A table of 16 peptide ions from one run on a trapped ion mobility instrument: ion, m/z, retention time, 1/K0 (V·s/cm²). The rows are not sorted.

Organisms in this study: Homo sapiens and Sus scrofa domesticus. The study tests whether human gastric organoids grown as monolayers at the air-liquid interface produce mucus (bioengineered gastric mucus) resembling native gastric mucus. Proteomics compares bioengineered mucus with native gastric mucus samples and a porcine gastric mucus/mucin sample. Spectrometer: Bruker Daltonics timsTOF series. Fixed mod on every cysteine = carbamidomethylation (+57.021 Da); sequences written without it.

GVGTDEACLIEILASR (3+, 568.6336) RT 58.0 min; 1/K0 = 0.807
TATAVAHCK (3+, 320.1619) RT 2.1 min; 1/K0 = 0.684
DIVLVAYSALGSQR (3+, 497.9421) RT 48.3 min; 1/K0 = 0.803
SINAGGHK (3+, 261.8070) RT 1.7 min; 1/K0 = 0.615
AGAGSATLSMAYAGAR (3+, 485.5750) RT 28.1 min; 1/K0 = 0.743
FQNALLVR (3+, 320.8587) RT 27.8 min; 1/K0 = 0.687
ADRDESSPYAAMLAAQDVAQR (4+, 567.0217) RT 40.3 min; 1/K0 = 0.819
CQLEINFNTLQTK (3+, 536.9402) RT 42.3 min; 1/K0 = 0.786
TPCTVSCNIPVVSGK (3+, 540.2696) RT 29.6 min; 1/K0 = 0.767
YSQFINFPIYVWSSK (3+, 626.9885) RT 65.1 min; 1/K0 = 0.853
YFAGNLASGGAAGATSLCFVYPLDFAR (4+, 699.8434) RT 67.4 min; 1/K0 = 0.938
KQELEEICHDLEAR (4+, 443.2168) RT 33.2 min; 1/K0 = 0.733
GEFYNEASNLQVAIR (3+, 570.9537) RT 41.5 min; 1/K0 = 0.804
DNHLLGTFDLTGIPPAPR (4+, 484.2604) RT 52.7 min; 1/K0 = 0.804
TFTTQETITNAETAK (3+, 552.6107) RT 25.6 min; 1/K0 = 0.806
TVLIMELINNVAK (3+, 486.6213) RT 70.1 min; 1/K0 = 0.775